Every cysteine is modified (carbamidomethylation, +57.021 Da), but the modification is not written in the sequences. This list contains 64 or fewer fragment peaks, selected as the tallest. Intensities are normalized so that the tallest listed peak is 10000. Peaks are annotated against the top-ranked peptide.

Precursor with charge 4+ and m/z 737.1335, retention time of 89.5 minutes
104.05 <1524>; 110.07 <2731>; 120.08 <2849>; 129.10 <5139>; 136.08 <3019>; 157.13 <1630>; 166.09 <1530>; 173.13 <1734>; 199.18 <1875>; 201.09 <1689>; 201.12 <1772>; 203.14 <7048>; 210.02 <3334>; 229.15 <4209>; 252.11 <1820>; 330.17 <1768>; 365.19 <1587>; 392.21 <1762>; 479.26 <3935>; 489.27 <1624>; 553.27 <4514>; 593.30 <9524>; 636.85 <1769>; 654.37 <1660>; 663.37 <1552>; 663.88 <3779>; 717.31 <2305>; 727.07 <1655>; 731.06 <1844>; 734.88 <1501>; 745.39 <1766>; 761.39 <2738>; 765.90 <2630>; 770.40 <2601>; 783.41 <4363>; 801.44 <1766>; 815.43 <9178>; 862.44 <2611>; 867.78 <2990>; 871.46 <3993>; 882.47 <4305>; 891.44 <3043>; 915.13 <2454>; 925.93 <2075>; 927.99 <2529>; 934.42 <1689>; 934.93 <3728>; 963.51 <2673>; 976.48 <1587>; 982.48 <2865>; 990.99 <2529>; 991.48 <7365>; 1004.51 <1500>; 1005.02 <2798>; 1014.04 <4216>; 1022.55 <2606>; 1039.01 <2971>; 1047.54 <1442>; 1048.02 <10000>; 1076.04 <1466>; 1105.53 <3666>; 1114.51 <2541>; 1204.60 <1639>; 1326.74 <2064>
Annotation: 203.14 (y2+ +IA) | 871.46 (y17++) | 479.26 (b4+) | 593.30 (b5+ +N) | 761.39 (b7+ +PA) | 862.44 (b8+ +T) | 976.48 (b9+ +N) | 1105.53 (b10+ +E) | 553.27 (b10++) | 1204.60 (b11+ +V) | 765.90 (b14++ +IGR) | 815.43 (b15++ +V) | 927.99 (b17++ +PQ) | 963.51 (b18++ +A) | 1014.04 (b19++ +T) | 867.78 (b24+++) | 891.44 (b25+++ +A) | 915.13 (b26+++ +A) | 1005.02 (b19-H2O++) | 201.12 (a2+) | 201.09 (int AE) | 252.11 (int HN) | 365.19 (int IHN) | 104.05 (imm. M) | 110.07 (imm. H)
Proposed sequence: IDIHNPATNEVIGRVPQATKAEMDAAIA
Reliability: very high
Mods: none; Elemental formula: C126H209N37O42S; Theoretical neutral mass: 2944.5077 Da; Mass error: -0.9 ppm; Share of listed intensity explained: 44%; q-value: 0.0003; Source protein: Methylmalonate-semialdehyde/malonate-semialdehyde dehydrogenase [acylating], mitochondrial (ALDH6A1, Q02252); Residues: 57-84; Specificity: one end was not made by the enzyme; Residues whose order the peaks leave open: I1-H4, P6-A7, I12-R14, P16-Q17, K20-D24, I27-A28

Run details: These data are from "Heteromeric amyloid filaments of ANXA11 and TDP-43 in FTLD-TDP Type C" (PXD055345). Derived from Homo sapiens. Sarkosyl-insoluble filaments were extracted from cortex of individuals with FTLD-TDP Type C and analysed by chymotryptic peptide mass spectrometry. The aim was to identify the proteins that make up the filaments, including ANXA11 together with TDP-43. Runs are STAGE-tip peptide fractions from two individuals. Experimental condition: material: prefrontal cortex, sarkosyl-insoluble filament extract; clinical group: FTLD-TDP type C; extract: sarkosyl-insoluble, chymotrypsin digest; fraction: 1. Enzyme used for proteolysis: chymotrypsin. Instrument: Q Exactive Plus, HCD.